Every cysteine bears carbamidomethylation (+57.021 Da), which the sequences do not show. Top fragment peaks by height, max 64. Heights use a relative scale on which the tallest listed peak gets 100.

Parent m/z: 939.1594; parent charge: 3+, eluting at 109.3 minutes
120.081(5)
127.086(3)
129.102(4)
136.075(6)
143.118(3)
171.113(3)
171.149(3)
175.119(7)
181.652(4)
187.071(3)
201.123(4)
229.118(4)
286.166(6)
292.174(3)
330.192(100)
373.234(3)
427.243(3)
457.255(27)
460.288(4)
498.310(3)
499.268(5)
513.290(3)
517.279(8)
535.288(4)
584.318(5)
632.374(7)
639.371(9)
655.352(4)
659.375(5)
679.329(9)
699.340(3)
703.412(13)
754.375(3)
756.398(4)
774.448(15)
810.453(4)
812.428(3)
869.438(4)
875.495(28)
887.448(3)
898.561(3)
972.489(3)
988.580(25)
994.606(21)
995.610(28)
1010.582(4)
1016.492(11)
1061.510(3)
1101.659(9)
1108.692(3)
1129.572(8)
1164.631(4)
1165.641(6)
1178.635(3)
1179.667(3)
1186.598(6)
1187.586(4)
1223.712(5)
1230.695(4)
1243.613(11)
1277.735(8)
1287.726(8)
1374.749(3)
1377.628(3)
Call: YVIHAATMELGGPTSGEIITAATAATLR [99%]
Modifications: none | Chemical formula: C123H203N33O40S | Precursor error: -0.8 ppm | Cleavages seen: 20 of 27 | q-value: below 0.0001 | Organism: Mycobacterium tuberculosis | Neutral mass: 2814.456 Da | Order not shown by the fragments: Y1-H4, P13-T14, T23-A24, A25-L27
Assigned peaks:
120.081(5) = ?
127.086(3) = ?
129.102(4) = ?
136.075(6) = Imm-Y
143.118(3) = ?
171.113(3) = ?
171.149(3) = ?
175.119(7) = y_1
181.652(4) = ?
187.071(3) = ?
201.123(4) = ?
229.118(4) = ?
286.166(6) = ?
292.174(3) = ?
330.192(100) = ?
373.234(3) = ?
427.243(3) = ?
457.255(27) = ?
460.288(4) = y_4
498.310(3) = ?
499.268(5) = ?
513.290(3) = b_4
517.279(8) = ?
535.288(4) = ?
584.318(5) = b_5
632.374(7) = y_6
639.371(9) = ?
655.352(4) = b_6
659.375(5) = ?
679.329(9) = ?
699.340(3) = ?
703.412(13) = y_7
754.375(3) = ?
756.398(4) = b_7
774.448(15) = y_8
810.453(4) = ?
812.428(3) = ?
869.438(4) = b_8-H2O
875.495(28) = y_9
887.448(3) = b_8
898.561(3) = ?
972.489(3) = ?
988.580(25) = y_10
994.606(21) = ?
995.610(28) = ?
1010.582(4) = ?
1016.492(11) = b_9
1061.510(3) = ?
1101.659(9) = y_11
1108.692(3) = ?
1129.572(8) = b_10
1164.631(4) = ?
1165.641(6) = ?
1178.635(3) = ?
1179.667(3) = ?
1186.598(6) = b_11
1187.586(4) = ?
1223.712(5) = ?
1230.695(4) = y_12
1243.613(11) = b_12
1277.735(8) = ?
1287.726(8) = y_13
1374.749(3) = y_14
1377.628(3) = ?

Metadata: The specimen is from Mycobacterium tuberculosis H37Rv. The peptides result from digestion with trypsin. Analysis was carried out on Orbitrap Eclipse.